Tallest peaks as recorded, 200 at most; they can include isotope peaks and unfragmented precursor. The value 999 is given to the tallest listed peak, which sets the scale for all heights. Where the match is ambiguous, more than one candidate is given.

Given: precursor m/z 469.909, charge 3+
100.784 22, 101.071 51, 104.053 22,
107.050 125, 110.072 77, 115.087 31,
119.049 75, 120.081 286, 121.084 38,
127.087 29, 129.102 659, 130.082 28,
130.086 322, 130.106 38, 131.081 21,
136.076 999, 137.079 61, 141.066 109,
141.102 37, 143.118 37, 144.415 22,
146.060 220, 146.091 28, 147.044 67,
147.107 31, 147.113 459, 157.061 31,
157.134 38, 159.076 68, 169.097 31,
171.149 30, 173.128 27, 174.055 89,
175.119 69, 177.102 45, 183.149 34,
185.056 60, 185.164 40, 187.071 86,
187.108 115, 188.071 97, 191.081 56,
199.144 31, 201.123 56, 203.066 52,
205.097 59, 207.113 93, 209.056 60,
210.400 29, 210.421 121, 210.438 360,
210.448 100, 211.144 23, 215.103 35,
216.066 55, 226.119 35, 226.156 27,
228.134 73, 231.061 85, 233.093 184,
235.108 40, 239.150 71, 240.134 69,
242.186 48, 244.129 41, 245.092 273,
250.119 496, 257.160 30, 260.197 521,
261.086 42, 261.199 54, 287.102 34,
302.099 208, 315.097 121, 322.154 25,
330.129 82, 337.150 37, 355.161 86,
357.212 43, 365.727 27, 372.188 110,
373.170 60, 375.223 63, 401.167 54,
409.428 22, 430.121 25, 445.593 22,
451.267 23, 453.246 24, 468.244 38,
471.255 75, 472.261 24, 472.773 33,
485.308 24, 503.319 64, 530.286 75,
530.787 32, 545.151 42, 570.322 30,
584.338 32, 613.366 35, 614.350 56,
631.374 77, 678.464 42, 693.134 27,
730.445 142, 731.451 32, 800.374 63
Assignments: 147.11 is y1, 260.20 is y2, 375.22 is y3, 503.32 is y4, 631.37 is y5, 730.45 is y6, 365.73 is y6++, 472.77 is y8++, 530.29 is y9++, 129.10 is y1-H2O, 130.09 is y1-NH3, 242.19 is y2-H2O, 357.21 is y3-H2O, 485.31 is y4-H2O, 613.37 is y5-H2O, 614.35 is y5-NH3, 261.09 is b2-NH3, 250.12 is a2, 302.10 is int(ADD), 330.13 is int(DDV), 372.19 is int(QKD), 401.17 is int(ADDV), 471.26 is int(VQKD), 101.07 is imm. Q, 136.08 is imm. Y, 130.11 is y1-H2O isotope, 137.08 is imm. Y isotope, 261.20 is y2 isotope, 472.26 is int(VQKD) isotope, 530.79 is y9++ isotope, 731.45 is y6 isotope
Candidates, best first:
#1 NYADDVVQKDIK (confidence 99%)
Elemental formula: C61H98N16O22; Explained intensity: 50%; Observed mass: 1406.705 Da; Residues whose order the peaks leave open: N1-A3, D5-V6

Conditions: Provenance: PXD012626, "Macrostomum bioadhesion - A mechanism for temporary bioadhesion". Biological source: Macrostomum lignano. Digestion enzyme: trypsin. How were the spectra acquired? On Q Exactive, using HCD.